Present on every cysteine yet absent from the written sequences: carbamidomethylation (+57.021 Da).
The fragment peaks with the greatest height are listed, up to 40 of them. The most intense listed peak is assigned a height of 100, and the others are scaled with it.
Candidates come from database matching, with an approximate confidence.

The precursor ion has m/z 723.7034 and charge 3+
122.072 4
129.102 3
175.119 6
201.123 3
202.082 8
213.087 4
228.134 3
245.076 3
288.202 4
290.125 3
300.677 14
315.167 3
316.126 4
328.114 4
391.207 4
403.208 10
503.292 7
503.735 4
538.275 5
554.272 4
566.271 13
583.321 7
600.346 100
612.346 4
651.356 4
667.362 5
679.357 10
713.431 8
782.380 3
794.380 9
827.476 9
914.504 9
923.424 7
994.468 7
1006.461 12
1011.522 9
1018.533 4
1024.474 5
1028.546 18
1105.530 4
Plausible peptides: {"(ac)-HQLYIDETVNSNIPTNLR": 0.99}
Formula: C94H149N27O32; Monoisotopic mass: 2168.0862 Da; Precursor mass error: +1.0 ppm; Species: Homo sapiens; Measured neutral mass: 2168.088 Da; Order not fixed by the main ion series: H1-D6, E7-V9, T15-N16
Identified fragments:
y1: 175.12
int TV: 201.12
int NS: 202.08
int NI: 228.13
int DE: 245.08
y2: 288.20
b2-18: 290.13
y5(2+): 300.68
int TVN: 315.17
int NSN: 316.13
b3-18: 403.21
y4: 503.29
b4-18: 566.27
y5-17: 583.32
y5: 600.35
y12(2+): 679.36
y6: 713.43
b6-18: 794.38
y7: 827.48
y8: 914.50
b7-18: 923.42
y9-17: 1011.52
b8-18: 1024.47
y9: 1028.55

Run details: This one is from Homo sapiens. Sample conditions: material: formalin-fixed paraffin-embedded tumor tissue; clinical group: diffuse large B-cell lymphoma; mixed: patient tumor and super-SILAC cell line standard; extract: tryptic peptides, strong anion exchange fractionation. Enzyme used for proteolysis: trypsin. The data were collected using HCD fragmentation.